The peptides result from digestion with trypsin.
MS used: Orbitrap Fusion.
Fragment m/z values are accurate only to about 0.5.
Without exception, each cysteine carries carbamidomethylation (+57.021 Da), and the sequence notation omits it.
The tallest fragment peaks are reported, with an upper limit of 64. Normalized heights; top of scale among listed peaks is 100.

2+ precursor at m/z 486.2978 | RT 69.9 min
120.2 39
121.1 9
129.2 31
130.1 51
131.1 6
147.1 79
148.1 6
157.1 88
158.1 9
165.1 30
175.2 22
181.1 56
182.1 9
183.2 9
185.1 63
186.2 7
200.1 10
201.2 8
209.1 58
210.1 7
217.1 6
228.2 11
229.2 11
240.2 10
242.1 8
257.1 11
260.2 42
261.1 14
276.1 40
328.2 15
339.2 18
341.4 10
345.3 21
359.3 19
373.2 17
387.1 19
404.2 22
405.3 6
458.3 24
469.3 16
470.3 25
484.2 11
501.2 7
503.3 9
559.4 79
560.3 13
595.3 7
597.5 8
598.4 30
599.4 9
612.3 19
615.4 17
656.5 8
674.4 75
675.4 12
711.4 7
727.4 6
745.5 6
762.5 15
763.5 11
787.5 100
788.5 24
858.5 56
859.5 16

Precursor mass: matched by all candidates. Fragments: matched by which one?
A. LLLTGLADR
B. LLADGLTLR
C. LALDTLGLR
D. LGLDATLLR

C, peptide LALDTLGLR.

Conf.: 0.99
Peaks accounted for: a2 or y1-18 = 157.1 | y1 = 175.2 | b2 = 185.1 | y3-17 = 328.2 | y3 = 345.3 | y4 = 458.3 | y5 = 559.4 | y5 isotope = 560.3 | y6 = 674.4 | y6 isotope = 675.4 | y7 = 787.5 | y7 isotope = 788.5 | y8 = 858.5 | y8 isotope = 859.5